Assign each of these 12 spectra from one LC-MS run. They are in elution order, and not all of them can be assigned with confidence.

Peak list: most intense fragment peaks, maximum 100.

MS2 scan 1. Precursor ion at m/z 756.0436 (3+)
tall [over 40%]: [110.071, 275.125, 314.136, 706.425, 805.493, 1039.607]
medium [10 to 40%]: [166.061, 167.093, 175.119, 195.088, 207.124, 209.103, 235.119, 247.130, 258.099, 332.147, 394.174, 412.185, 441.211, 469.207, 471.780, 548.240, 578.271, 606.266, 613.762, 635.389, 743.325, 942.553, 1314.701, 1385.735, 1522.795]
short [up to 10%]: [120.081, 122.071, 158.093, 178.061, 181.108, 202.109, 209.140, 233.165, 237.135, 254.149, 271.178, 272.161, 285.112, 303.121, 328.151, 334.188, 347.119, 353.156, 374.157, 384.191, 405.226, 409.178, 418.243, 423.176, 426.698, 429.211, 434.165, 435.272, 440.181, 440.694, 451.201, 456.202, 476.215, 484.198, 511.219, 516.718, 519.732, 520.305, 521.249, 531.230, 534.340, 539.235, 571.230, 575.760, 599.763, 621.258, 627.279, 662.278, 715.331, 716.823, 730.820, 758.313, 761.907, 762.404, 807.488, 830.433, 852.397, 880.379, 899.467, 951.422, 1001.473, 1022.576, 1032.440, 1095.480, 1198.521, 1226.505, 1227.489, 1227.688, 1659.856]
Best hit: no reliable match
Neutral mass: 2265.109 Da

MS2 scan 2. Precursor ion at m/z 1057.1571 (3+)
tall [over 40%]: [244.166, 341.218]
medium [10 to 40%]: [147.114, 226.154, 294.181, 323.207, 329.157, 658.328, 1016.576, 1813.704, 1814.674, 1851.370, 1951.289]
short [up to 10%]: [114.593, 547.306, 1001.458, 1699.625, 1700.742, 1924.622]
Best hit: unassigned
Neutral mass: 3168.449 Da

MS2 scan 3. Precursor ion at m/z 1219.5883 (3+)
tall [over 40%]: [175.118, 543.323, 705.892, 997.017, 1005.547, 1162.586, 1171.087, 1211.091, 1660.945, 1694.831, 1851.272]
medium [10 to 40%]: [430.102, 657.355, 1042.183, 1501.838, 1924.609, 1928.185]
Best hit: no reliable match
Neutral mass: 3655.743 Da

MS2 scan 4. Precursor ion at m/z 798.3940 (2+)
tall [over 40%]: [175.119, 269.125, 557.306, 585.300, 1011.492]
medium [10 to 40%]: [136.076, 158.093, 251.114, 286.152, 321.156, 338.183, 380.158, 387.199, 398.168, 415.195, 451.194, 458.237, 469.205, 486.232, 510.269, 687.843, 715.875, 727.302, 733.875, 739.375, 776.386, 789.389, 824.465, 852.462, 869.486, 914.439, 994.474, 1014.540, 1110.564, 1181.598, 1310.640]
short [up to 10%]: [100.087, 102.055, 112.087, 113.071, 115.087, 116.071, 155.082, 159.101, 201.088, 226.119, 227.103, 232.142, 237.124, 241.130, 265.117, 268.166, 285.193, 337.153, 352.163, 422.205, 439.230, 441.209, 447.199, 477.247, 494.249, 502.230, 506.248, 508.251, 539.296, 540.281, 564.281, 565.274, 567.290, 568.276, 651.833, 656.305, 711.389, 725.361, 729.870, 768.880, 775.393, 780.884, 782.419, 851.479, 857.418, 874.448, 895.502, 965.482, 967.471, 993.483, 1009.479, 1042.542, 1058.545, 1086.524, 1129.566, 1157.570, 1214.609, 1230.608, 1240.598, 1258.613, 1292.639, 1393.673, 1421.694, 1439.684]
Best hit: none found
Neutral mass: 1594.773 Da

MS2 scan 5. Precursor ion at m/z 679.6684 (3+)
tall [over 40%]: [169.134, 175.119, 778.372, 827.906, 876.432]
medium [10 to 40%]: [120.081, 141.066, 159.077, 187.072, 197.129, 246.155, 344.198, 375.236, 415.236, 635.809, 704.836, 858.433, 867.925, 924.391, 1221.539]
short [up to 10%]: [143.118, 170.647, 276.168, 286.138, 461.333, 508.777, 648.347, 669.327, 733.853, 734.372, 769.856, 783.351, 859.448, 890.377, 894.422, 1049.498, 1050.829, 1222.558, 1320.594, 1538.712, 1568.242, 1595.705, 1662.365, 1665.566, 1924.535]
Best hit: unassigned
Neutral mass: 2035.983 Da

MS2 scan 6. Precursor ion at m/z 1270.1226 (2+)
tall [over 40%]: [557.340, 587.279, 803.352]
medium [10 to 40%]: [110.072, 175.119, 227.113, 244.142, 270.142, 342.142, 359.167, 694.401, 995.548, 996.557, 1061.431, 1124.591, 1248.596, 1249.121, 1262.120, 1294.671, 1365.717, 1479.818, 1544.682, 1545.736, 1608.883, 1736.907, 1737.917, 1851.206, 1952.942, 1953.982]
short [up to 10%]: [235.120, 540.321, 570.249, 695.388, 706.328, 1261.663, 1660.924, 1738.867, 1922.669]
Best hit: no reliable match
Neutral mass: 2538.231 Da

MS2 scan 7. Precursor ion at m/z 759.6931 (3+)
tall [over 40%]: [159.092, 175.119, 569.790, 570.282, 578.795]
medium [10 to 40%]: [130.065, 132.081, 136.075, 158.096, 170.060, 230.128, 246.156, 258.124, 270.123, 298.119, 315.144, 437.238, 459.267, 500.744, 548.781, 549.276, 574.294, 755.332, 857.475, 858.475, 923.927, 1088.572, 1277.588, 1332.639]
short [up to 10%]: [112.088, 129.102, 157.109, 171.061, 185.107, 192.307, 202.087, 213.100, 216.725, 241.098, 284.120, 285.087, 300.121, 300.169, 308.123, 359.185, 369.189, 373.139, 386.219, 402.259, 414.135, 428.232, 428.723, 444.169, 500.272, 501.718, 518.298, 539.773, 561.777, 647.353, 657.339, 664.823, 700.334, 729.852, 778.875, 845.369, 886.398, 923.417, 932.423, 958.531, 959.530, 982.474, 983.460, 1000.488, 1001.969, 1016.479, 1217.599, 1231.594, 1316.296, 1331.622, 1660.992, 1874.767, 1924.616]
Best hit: WAGVSGYVEGDPADAERDARR
Estimated probability: 90%
Not ruled out: n/a
PTMs: none
Neutral mass: 2276.057 Da
Explained peaks: 112.088 is imm. R-NH3; 136.075 is imm. Y; 157.109 is y1-H2O; 159.092 is imm. W; 175.119 is y1; 230.128 is a2; 258.124 is b2; 308.123 is internal-SGY; 315.144 is b3; 402.259 is y3; 428.232 is y7-H2O++; 428.723 is y7-NH3++; 437.238 is y7++; 569.790 is y10-H2O++; 570.282 is y10-NH3++; 578.795 is y10++; 664.823 is y12++; 778.875 is y14++; 923.417 is y17-H2O++; 923.927 is y17-NH3++; 932.423 is y17++; 1001.969 is y19-NH3++

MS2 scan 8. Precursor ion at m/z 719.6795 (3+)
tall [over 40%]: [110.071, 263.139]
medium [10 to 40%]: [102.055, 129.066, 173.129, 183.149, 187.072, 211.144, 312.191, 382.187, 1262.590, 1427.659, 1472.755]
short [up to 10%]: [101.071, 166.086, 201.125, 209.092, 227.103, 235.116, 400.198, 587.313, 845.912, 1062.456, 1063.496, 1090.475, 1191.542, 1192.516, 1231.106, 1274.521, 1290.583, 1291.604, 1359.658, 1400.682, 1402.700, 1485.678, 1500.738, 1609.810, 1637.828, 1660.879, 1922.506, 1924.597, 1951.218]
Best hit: unidentified
Neutral mass: 2156.017 Da

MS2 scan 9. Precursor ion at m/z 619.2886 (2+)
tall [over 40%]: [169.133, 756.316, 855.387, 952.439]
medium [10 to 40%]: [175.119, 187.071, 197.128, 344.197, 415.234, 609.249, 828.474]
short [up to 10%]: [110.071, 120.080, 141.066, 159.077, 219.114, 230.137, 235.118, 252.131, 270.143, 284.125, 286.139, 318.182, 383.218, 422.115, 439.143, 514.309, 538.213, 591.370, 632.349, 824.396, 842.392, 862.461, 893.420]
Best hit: unknown
Neutral mass: 1236.563 Da

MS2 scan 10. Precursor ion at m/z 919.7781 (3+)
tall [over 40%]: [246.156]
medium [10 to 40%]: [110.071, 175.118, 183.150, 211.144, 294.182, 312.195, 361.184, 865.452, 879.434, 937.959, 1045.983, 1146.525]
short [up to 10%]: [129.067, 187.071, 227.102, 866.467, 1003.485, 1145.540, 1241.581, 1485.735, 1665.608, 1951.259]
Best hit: no peptide assigned
Neutral mass: 2756.312 Da

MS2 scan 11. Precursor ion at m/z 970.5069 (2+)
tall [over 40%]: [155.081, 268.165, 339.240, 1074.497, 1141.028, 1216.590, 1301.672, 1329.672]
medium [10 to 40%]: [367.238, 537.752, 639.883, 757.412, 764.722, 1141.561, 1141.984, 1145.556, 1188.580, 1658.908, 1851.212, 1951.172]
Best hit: no reliable match
Neutral mass: 1938.999 Da

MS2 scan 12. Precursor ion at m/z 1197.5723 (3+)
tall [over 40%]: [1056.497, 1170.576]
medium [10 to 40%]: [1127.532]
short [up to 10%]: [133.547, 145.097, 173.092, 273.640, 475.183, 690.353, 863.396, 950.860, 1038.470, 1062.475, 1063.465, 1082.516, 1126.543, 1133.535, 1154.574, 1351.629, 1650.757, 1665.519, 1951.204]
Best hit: TATDPFDDADLATLHDLKDALAFAAEGDESWLR
Estimated probability: 60%
Not ruled out: something else 40%
Neutral mass: 3589.695 Da
Explained peaks: 145.097 is a2; 173.092 is b2; 475.183 is internal-DPFD; 690.353 is y5; 1062.475 is y9; 1133.535 is y10; 1170.576 is y21-H2O++; 1351.629 is y12; 1650.757 is y15

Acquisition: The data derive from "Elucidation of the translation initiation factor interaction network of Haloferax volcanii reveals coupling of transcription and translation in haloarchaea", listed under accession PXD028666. The sample originates from Haloferax volcanii. The study maps the protein-protein interaction network of archaeal translation initiation factors and RNA polymerase subunits in Haloferax volcanii. N-terminally His6-tagged baits were overproduced in deletion or wild-type strains, affinity isolated under high salt, and co-isolated proteins identified by LC-MS/MS, with DHFR-overproducing and empty-vector strains as negative controls, in three biological replicates. Nickel-chelating Sepharose affinity eluates dialyzed, trypsin digested, C18 desalted; nanoLC on 50 cm C18 column, Orbitrap Velos Pro, data-dependent CID or HCD MS/MS; Proteome Discoverer SEQUEST search. Sample details: material: cytoplasmic extract, nickel affinity eluate; extract: His6-tag co-affinity isolation, tryptic digest. Digestion was done with trypsin. The fragmentation method was HCD, and the measurements were made on LTQ Orbitrap Velos.